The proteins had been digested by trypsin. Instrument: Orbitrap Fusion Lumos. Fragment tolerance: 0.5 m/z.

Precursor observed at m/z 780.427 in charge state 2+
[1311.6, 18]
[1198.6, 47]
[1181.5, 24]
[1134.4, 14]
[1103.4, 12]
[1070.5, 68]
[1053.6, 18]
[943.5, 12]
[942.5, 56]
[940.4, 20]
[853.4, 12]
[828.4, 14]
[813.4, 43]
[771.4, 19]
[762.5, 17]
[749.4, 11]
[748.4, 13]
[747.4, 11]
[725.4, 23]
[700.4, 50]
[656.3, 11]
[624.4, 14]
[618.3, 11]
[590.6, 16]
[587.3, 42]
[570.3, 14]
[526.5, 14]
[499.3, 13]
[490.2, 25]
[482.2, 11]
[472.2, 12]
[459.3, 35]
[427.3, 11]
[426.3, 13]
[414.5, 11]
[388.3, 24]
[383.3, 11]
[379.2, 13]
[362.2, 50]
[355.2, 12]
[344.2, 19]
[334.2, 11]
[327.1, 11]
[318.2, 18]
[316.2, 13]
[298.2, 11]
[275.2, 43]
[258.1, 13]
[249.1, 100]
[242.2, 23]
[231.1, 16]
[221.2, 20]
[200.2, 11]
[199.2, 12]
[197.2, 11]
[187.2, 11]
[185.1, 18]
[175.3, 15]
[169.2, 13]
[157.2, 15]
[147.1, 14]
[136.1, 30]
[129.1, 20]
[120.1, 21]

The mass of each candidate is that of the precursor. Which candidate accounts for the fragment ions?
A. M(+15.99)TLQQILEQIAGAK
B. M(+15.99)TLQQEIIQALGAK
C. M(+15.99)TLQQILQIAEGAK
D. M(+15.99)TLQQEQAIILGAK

Best fit: B
Matched b and y ions by option: 14 for A, 18 for B, 12 for C and 15 for D.

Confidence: high, 99%
Ions assigned: 120.1 (a1), 129.1 (y1-H2O), 147.1 (y1), 231.1 (b2-H2O), 249.1 (b2), 258.1 (y3-NH3), 275.2 (y3), 334.2 (a3), 344.2 (b3-H2O), 362.2 (b3), 388.3 (y4), 459.3 (y5), 472.2 (b4-H2O), 490.2 (b4), 570.3 (y6-NH3), 587.3 (y6), 618.3 (b5), 656.3 (y12++), 700.4 (y7), 747.4 (b6), 771.4 (prec-H2O++), 813.4 (y8), 942.5 (y9), 943.5 (y9 isotope), 1053.6 (y10-NH3), 1070.5 (y10), 1198.6 (y11), 1311.6 (y12)